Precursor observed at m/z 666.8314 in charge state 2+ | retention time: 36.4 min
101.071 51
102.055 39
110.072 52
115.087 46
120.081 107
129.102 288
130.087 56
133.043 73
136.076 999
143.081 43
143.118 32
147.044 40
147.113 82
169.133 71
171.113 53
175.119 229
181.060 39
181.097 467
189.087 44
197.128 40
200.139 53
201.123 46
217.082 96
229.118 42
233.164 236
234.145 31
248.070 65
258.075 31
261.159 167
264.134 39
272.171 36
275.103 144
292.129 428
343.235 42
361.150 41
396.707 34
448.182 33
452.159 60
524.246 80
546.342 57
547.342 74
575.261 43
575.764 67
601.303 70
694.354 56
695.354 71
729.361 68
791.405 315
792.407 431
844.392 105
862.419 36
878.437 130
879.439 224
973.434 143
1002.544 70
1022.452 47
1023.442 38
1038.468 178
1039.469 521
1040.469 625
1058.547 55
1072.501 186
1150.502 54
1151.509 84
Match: FIVEDQGNASPR, 99%
Mods: none
Chemical formula: C57H89N17O20
Monoisotopic mass: 1331.6470 Da
Explained intensity: 17%
Backbone bonds with an ion: 7 of 11
Neutral mass: 1331.648 Da
Ion assignments:
101.071 51 imm(Q)
102.055 39 imm(E)
110.072 52 none
115.087 46 none
120.081 107 imm(F)
129.102 288 none
130.087 56 none
133.043 73 none
136.076 999 none
143.081 43 none
143.118 32 none
147.044 40 none
147.113 82 none
169.133 71 none
171.113 53 none
175.119 229 y1
181.060 39 none
181.097 467 none
189.087 44 none
197.128 40 none
200.139 53 none
201.123 46 none
217.082 96 none
229.118 42 none
233.164 236 a2
234.145 31 none
248.070 65 none
258.075 31 none
261.159 167 b2
264.134 39 none
272.171 36 y2
275.103 144 none
292.129 428 none
343.235 42 none
361.150 41 none
396.707 34 none
448.182 33 none
452.159 60 none
524.246 80 none
546.342 57 none
547.342 74 none
575.261 43 none
575.764 67 none
601.303 70 y6
694.354 56 none
695.354 71 none
729.361 68 y7
791.405 315 none
792.407 431 none
844.392 105 y8
862.419 36 none
878.437 130 none
879.439 224 none
973.434 143 y9
1002.544 70 none
1022.452 47 none
1023.442 38 none
1038.468 178 none
1039.469 521 none
1040.469 625 none
1058.547 55 none
1072.501 186 y10
1150.502 54 none
1151.509 84 none

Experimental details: Species sampled: Nasonia vitripennis. The digestion used trypsin. The instrument used was Q Exactive HF.